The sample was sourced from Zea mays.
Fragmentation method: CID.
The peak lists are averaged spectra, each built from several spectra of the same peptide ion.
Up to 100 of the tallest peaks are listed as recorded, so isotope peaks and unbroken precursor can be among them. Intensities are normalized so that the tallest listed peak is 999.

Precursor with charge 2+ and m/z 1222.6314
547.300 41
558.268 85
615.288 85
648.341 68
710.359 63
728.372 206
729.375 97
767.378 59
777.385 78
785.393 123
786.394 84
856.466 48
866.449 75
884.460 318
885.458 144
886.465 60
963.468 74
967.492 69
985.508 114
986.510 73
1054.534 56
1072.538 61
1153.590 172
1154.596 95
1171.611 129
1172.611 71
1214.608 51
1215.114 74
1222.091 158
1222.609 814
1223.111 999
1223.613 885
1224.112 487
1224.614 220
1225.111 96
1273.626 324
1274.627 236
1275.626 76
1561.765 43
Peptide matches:
#1 ELDLSGLGVTSVPAAAWETSDVVK (firm, 99%)
Modified residues: none | Molecular formula: C108H174N26O38 | Calculated monoisotopic mass: 2443.2482 Da | Share of listed intensity explained: 91%
Ions assigned:
547.300 y5
558.268 b5
615.288 b6
648.341 y6
710.359 b7-H2O
728.372 b7
729.375 b7 13C
767.378 b8-H2O
777.385 y7
785.393 b8
786.394 b8 13C
856.466 a9
866.449 b9-H2O
884.460 b9
885.458 b9 13C
886.465 b9 13C2
963.468 y8
967.492 b10-H2O
985.508 b10
986.510 b10 13C
1054.534 b11-H2O
1072.538 b11
1153.590 b12-H2O
1154.596 b12-H2O 13C
1171.611 b12
1172.611 b12 13C
1222.609 prec^2
1223.111 prec^2 13C
1223.613 prec^2 13C2
1224.112 prec^2 13C3
1273.626 y12
1274.627 y12 13C
1275.626 y12 13C2